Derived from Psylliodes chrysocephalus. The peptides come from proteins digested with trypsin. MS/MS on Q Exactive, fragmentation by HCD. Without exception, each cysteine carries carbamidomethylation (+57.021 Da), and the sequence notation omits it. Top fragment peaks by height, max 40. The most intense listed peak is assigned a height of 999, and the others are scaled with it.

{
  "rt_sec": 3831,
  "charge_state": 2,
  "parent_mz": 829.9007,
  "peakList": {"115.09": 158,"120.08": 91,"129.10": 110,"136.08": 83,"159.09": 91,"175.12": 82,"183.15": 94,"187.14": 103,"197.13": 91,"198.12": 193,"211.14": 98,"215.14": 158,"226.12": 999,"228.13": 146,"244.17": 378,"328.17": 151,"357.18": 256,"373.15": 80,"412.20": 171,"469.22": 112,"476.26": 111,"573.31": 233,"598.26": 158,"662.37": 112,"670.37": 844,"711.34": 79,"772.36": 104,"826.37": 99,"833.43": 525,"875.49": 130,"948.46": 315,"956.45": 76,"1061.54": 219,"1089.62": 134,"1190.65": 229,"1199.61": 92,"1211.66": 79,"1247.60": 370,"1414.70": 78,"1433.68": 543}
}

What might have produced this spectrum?
  PQWGEIDYPPPFGR | 0.99

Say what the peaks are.
- b2, 226.12
- y6, 670.37
- y12, 1433.68
- y7, 833.43
- y11, 1247.60
- y8, 948.46
- y5, 573.31
- y9, 1061.54
- a2, 198.12
- b3, 412.20
- b5, 598.26
- b4, 469.22
- y4, 476.26
- b7, 826.37
- immonium W, 159.09
- immonium F, 120.08
- immonium Y, 136.08
- y1, 175.12
- internal WGE, 373.15
- b6, 711.34